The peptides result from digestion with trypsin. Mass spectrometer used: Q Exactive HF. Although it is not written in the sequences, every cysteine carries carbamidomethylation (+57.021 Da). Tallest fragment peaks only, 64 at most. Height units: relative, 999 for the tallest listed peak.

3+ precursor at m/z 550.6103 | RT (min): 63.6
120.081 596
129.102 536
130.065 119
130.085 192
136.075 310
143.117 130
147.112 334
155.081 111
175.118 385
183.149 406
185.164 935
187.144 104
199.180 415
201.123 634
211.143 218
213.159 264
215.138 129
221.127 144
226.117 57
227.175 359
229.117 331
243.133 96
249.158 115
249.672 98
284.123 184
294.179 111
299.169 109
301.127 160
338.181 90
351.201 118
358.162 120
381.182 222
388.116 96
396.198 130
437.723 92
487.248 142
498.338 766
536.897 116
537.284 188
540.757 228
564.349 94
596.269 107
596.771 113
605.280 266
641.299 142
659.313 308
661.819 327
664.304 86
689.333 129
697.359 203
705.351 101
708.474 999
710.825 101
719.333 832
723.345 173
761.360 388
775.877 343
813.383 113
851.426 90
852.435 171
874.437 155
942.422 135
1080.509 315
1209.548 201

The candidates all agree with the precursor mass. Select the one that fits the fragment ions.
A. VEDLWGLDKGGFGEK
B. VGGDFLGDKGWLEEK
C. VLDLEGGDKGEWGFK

Chosen: C (VLDLEGGDKGEWGFK).

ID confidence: almost certain
Ions assigned:
a2	185.164
y13²⁺	719.333
F immonium	120.081
y1-H2O	129.102
y14²⁺	775.877
y1	147.112
y12²⁺	661.819
y10	1080.509
y11²⁺	605.280
b2	213.159
y10²⁺	540.757
y11	1209.548
y1-NH3	130.085
y4	537.284
y6	723.345
b12-H2O²⁺	641.299
internal-DLE	358.162
y3	351.201
y11-NH3²⁺	596.771
y2	294.179
y11-H2O²⁺	596.269
y13-NH3²⁺	710.825
y7	851.426
Another precursor seems to contribute: HYLSTGPGEPLPLLR (3+), giving y1 175.118, b2 301.127, y4 498.338, b6 659.313, y6 708.474, b8 813.383, b9 942.422